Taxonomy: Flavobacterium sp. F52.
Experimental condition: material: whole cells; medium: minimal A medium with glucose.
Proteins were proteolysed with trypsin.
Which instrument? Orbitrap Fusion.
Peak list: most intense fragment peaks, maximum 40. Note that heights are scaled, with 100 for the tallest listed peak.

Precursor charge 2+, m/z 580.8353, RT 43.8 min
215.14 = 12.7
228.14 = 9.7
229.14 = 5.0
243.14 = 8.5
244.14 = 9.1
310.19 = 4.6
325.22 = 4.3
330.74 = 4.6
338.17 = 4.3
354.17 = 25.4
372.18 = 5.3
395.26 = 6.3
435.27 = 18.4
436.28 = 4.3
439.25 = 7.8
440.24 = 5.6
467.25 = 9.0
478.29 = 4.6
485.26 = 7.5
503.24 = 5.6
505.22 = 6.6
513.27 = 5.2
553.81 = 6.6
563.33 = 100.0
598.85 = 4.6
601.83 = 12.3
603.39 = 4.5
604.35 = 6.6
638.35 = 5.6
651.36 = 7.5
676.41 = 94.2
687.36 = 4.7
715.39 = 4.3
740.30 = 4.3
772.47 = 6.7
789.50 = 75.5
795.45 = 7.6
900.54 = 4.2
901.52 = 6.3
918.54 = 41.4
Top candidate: ELELLQFIR - 0.99
Elemental formula: C54H89N13O15
Intensity explained: 72%
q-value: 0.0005
Neutral mass: 1159.656 Da
Peak labels:
b2: 243.14
b3-18: 354.17
b3: 372.18
y6^2+: 395.26
y3: 435.27
b4-18: 467.25
b4: 485.26
y4: 563.33
y5: 676.41
y6-17: 772.47
y6: 789.50
y7-18: 900.54
y7-17: 901.52
y7: 918.54